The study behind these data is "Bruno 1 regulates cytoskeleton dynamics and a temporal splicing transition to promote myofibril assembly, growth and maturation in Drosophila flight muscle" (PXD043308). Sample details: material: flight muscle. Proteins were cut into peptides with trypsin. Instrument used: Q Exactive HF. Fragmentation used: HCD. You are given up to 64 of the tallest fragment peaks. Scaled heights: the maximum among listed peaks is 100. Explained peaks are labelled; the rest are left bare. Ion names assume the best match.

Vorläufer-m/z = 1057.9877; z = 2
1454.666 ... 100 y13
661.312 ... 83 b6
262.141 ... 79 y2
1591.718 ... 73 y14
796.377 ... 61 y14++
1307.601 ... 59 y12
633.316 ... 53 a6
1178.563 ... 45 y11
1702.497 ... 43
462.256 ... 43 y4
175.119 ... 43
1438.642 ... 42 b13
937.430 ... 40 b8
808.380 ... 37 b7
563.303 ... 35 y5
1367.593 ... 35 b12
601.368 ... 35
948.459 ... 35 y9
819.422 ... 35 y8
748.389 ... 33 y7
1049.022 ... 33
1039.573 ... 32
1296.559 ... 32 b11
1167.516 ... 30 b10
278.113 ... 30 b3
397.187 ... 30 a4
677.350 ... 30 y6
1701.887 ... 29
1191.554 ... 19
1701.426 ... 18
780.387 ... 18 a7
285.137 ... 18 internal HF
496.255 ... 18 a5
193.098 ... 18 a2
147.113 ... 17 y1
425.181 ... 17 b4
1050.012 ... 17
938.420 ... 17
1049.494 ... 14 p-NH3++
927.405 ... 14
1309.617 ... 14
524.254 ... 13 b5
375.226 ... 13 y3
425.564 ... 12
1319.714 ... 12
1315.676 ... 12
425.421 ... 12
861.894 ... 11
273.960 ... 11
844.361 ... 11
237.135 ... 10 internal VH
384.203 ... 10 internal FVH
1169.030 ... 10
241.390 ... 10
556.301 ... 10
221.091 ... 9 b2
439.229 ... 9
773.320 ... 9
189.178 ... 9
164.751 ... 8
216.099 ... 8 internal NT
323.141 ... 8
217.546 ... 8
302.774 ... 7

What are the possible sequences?
- GYGFVHFETEEAANTSIDK 0.99

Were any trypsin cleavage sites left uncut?
Zero missed sites.

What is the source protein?
Polyadenylate-binding protein (pAbp, P21187), residues 131 to 149.

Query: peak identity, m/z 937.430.
Peak at m/z 937.430, assigned b8: the first 8 residues (GYGFVHFE), charge 1+.

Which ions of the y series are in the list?
y1, y2, y3, y4, y5, y6, y7, y8, y9, y11, y12, y13 and y14.